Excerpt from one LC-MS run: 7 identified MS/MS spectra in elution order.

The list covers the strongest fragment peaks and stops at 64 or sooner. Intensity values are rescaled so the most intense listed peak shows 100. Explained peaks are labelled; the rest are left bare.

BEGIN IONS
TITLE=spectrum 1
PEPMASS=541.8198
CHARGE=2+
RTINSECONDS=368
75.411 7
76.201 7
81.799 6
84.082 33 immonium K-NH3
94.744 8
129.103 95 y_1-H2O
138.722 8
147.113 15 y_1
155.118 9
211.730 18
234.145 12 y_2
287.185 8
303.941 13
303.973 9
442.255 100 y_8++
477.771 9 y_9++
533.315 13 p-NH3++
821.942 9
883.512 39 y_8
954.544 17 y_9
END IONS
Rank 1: KAPPRAEVSK - fairly high, 90%
PTMs: none
Molecular formula: C47H83N15O14
Share of listed intensity explained: 76%
From protein: Titin (Ttn, A2ASS6)
Location: 10332-10341
Order taken from the database: P3-V8

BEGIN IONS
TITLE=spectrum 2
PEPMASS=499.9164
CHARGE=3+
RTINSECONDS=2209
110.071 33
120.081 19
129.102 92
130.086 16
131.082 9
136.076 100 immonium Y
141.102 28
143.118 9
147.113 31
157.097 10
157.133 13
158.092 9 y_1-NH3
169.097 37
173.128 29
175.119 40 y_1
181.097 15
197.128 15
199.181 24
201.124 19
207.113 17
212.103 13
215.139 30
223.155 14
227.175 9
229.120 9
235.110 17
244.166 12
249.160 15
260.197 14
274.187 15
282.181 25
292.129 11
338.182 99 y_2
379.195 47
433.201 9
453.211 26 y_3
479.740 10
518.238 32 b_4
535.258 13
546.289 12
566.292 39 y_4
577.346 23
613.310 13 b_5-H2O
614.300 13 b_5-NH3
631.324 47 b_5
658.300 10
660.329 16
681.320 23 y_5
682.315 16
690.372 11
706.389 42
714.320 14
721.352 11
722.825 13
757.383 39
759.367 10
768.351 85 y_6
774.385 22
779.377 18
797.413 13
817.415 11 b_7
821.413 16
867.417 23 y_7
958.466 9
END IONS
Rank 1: KC[Carbamidomethyl]QTLVSDIDYR - high, 99%
PTMs: carbamidomethylation on C2
Molecular formula: C63H104N18O22S
Share of listed intensity explained: 37%
From protein: Nebulin (Neb, A0A571BF58)
Location: 4795-4806
Order taken from the database: K1-T4

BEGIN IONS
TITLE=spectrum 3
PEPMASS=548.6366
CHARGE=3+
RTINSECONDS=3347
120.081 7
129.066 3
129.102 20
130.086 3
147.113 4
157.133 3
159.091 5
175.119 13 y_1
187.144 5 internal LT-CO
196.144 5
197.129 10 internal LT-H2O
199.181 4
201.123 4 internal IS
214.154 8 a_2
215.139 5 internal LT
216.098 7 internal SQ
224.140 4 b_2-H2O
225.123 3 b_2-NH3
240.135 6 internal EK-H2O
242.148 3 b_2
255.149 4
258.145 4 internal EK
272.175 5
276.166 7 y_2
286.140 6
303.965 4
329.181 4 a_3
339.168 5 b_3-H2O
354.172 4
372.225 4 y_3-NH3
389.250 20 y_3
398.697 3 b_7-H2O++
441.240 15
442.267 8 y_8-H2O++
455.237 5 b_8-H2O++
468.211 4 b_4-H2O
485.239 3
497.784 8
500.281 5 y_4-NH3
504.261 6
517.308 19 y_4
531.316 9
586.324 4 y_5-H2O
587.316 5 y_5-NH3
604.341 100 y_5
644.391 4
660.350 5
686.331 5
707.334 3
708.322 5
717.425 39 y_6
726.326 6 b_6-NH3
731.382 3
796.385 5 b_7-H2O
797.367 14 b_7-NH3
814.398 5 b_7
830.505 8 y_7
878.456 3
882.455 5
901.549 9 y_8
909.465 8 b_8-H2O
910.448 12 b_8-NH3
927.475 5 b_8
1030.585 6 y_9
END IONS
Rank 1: QLDEKEALISQLTR - high, 99%
PTMs: none
Molecular formula: C70H122N20O25
Share of listed intensity explained: 71%
From protein: Myosin-7 (Myh7, Q91Z83)
Location: 1290-1303
Order taken from the database: Q1-L2, D3-K5

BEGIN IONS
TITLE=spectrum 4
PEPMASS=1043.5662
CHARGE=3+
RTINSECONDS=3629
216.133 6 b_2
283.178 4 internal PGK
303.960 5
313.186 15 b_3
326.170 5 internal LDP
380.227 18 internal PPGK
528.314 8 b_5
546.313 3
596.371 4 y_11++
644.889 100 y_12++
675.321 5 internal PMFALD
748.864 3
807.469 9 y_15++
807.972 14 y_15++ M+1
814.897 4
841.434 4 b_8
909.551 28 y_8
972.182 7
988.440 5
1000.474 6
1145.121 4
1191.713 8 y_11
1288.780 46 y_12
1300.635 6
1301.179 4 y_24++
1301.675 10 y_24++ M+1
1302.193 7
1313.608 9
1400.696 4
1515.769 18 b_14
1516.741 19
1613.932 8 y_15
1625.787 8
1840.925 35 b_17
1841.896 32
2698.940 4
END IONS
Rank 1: SKPSKPSEPMFALDPIDPPGKPVPLNITR - fairly high, 90%
PTMs: none
Molecular formula: C142H230N36O41S
Share of listed intensity explained: 73%
From protein: Titin (Ttn, A2ASS6)
Location: 23131-23159
Order taken from the database: S1-K2, S4-K5, P6-E8, P9-D14, P15-D17, P19-K21, P22-R29

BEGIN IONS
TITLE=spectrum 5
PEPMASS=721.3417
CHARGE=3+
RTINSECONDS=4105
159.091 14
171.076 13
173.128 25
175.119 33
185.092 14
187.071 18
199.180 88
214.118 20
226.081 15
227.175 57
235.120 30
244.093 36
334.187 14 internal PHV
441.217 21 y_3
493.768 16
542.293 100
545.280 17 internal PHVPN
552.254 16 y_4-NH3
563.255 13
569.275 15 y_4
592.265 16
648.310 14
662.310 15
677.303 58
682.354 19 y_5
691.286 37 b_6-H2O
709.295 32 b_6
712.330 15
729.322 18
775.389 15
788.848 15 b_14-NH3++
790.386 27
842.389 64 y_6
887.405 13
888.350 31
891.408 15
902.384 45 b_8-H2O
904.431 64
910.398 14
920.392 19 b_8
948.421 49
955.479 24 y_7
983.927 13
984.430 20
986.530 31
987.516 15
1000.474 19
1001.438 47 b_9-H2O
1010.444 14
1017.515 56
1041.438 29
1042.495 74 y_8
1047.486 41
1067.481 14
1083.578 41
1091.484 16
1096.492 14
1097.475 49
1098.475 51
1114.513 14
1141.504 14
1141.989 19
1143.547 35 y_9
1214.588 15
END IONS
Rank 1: EMDPHVPNVTSLC[Carbamidomethyl]LQYMK - high, 99%
PTMs: carbamidomethylation on C13
Molecular formula: C93H148N24O29S3
Share of listed intensity explained: 27%
From protein: Cullin-associated NEDD8-dissociated protein 2 (Cand2, Q6ZQ73)
Location: 292-309
Order taken from the database: E1-V6, P7-N8, Y16-K18

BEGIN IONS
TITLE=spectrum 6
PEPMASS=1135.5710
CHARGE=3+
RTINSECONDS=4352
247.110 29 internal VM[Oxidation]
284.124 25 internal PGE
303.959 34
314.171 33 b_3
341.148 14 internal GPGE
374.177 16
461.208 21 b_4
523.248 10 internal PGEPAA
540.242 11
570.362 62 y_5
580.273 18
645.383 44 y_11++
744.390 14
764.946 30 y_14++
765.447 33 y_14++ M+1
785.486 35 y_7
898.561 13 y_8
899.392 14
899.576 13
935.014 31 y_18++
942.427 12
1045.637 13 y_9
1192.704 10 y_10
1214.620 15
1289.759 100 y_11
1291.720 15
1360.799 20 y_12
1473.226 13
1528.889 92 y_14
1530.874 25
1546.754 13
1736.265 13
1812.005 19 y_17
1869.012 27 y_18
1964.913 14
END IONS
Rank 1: DVVM[Oxidation]TDTSITEEQAGPGEPAAPFFISKPVVQK - fairly high, 90%
PTMs: oxidation on M4
Molecular formula: C151H238N36O51S
Share of listed intensity explained: 73%
From protein: Titin (Ttn, A2ASS6)
Location: 1063-1094
Order taken from the database: D1-V3, T5-A14, P16-E18, P19-A20, S26-K27, P28-K32

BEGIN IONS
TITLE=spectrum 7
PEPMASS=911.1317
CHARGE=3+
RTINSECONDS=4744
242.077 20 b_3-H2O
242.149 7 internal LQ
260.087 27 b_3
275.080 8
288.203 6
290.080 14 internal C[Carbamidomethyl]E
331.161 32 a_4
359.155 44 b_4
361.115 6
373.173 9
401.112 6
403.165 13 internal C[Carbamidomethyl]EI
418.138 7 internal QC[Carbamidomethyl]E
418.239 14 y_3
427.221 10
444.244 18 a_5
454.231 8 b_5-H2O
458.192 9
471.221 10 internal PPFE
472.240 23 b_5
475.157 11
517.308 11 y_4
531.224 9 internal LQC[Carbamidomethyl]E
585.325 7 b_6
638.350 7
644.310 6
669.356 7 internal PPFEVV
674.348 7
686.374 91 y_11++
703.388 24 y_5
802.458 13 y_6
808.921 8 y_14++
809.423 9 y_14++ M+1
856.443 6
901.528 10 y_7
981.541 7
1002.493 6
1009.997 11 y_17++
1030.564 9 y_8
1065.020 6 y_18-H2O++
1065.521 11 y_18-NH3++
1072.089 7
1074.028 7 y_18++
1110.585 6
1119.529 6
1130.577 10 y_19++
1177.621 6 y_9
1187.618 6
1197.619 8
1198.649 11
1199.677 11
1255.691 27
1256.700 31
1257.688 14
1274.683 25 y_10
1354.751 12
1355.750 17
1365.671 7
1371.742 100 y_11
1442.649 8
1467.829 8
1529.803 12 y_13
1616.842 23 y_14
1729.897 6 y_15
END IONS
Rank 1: GSDVILQC[Carbamidomethyl]EISGTPPFEVVWVKDR - high, 99%
PTMs: carbamidomethylation on C8
Molecular formula: C122H191N31O38S
Share of listed intensity explained: 70%
From protein: Titin (Ttn, A2ASS6)
Location: 7360-7383
Order taken from the database: G1-D3, C8-E9, G12-T13, K22-R24

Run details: Taxon: Mus musculus. The study examines brain proteome changes in a creatine transporter (Slc6a8) knockout mouse model of creatine transporter deficiency and the effect of intranasal dodecyl creatine ester treatment. Label-free proteomics was done on cortex, hippocampus, cerebellum, brain stem and muscle from wild-type, vehicle-treated knockout and treated knockout mice (8 per group). This run set holds vehicle-treated knockout and wild-type mice. Protein digestion was performed with trypsin. Instrument: Q Exactive HF; fragmentation: HCD.